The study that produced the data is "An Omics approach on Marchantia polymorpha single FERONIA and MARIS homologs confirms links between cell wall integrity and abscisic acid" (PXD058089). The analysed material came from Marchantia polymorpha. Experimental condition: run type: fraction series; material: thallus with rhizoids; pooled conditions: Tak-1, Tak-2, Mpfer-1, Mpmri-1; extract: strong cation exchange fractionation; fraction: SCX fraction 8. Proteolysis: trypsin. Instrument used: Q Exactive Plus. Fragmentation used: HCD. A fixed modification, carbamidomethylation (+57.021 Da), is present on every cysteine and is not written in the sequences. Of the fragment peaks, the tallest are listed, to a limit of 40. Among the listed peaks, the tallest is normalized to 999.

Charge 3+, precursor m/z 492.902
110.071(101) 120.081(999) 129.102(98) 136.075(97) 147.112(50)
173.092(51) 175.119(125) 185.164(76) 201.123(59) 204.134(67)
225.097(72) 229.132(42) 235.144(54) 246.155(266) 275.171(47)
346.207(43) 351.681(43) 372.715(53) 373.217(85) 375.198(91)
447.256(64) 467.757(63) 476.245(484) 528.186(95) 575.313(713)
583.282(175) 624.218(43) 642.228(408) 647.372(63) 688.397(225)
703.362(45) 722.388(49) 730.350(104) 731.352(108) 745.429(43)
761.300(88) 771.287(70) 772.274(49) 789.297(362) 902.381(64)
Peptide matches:
  HSMGDNFLVTEAR 99%
Mods: none
Share of listed intensity explained: 75%
Cleavages seen: 9 of 12
Order not shown by the fragments: H1-S2, M3-D5
Matched peaks:
imm F 120.08
y5 575.31
y4 476.25
b6 642.23
b7 789.30
y2 246.16
y6 688.40
y1 175.12
imm H 110.07
b5 528.19
y3 375.20
a7 761.30
b2 225.10
b7-18 771.29
b8 902.38
internal VT 201.12
b7-17 772.27
b6-18 624.22
y2-17 229.13
Probably co-isolated: AERPEFPSLTAAGK (3+, m/z 491.93): y1 147.11, y2 204.13, y3 275.17, y4 346.21, y5 447.26, b5 583.28, y7 647.37, b6 730.35